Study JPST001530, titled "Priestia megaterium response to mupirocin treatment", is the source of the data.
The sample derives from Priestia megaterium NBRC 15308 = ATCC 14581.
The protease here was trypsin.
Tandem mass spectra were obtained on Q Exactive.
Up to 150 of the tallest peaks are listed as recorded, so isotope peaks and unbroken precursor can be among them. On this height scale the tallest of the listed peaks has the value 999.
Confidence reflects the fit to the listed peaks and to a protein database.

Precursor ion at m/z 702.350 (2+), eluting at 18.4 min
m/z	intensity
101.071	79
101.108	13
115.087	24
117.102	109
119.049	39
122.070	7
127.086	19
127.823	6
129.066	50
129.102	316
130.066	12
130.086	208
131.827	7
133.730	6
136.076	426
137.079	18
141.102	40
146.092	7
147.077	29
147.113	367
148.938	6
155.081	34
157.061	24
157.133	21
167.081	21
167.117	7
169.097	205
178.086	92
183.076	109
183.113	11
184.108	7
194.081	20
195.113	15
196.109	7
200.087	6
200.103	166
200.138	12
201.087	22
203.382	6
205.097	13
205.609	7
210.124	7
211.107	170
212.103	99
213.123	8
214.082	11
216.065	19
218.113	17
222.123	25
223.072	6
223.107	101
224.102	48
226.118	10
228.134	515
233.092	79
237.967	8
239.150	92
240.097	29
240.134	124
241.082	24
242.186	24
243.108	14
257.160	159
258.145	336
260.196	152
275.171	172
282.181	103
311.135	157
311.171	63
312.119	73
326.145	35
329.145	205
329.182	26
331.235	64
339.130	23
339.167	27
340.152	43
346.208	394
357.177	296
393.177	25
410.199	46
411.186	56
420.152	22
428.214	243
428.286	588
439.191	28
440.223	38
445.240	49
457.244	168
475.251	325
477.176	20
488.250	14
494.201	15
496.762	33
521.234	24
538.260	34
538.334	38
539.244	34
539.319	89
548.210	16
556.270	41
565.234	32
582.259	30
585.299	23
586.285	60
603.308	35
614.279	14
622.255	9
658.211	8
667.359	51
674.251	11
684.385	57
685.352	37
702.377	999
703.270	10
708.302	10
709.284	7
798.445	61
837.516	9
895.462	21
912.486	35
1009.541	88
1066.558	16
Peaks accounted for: y1 147.11 | y2 260.20 | y3 331.24 | y4 428.29 | y7 798.45 | y8 912.49 | y9 1009.54 | y10 1066.56 | y1-H2O 129.10 | y1-NH3 130.09 | y2-H2O 242.19 | y5-NH3 539.32 | y8-NH3 895.46 | y9-NH3^2 496.76 | b2-H2O 233.09 | a2 223.11 | int. PAI 282.18 | int. PNN 326.15 | int. SSGP 329.15 | int. PNNQQ 582.26 | imm(Q) 101.07 | imm(K) 101.11 | imm(Y) 136.08 | imm(Y)+i 137.08
Top hit: YSSGPNNQQPAIK
Match probability: 0.99
Mods: none
Formula: C60H94N18O21
Intensity explained: 32%
Bonds covered: 8 of 12
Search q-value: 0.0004
Species: Priestia megaterium
Neutral mass: 1402.685 Da
Order not fixed by the main ion series: Y1-S3, N7-Q9